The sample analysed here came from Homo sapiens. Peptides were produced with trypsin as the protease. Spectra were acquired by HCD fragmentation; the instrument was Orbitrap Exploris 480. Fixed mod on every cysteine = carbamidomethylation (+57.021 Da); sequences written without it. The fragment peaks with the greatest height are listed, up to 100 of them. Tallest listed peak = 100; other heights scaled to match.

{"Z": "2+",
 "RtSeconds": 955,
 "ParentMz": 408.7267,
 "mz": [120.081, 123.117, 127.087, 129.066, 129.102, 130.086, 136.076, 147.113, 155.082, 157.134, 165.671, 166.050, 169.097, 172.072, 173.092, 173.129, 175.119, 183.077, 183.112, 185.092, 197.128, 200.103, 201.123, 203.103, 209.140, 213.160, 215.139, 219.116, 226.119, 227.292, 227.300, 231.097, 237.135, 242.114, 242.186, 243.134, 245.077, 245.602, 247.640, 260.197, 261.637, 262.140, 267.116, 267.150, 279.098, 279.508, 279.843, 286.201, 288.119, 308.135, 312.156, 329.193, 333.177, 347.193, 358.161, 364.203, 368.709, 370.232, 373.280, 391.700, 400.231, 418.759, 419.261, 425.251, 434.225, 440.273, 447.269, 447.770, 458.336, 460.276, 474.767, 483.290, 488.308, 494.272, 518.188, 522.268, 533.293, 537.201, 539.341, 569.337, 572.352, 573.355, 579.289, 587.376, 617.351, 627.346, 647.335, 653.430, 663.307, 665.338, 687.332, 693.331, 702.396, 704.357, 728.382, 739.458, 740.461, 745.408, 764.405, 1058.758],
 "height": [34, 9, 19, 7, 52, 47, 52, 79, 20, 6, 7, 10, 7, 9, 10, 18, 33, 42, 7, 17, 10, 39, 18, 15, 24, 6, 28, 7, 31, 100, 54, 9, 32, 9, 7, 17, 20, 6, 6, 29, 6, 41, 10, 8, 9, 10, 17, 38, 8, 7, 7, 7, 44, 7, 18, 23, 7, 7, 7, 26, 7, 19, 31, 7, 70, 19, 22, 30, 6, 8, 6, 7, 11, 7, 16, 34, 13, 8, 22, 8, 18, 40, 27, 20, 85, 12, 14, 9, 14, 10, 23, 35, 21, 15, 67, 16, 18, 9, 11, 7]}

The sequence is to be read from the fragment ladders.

Precursor neutral mass is 815.439 Da (m/z 408.7267, charge state 2+).

y fragments, read from the C-terminus, starting with one water and one proton (19.018):
y1 147.113: +128.095 = K
y2 260.197: +113.084 = L/I
y3 373.280: +113.083 = L/I
y4 488.308: +115.028 = D
y5 617.351: +129.043 = E
y6 745.408: +128.057 = Q
The whole peptide (MH+) lies 71.04 above the last y ion, matching A

We match the spectrum to AQEDILK, calculated mass 815.439 Da. The ladders do not distinguish L from I.

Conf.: near certain
Identified fragments: 129.102 y1-H2O | 130.086 y1-NH3 | 147.113 y1 | 183.077 b2-NH3 | 200.103 b2 | 242.186 y2-H2O | 260.197 y2 | 358.161 int(EDI) | 364.203 y6-H2O^2+ | 373.280 y3 | 488.308 y4 | 617.351 y5 | 728.382 y6-NH3 | 745.408 y6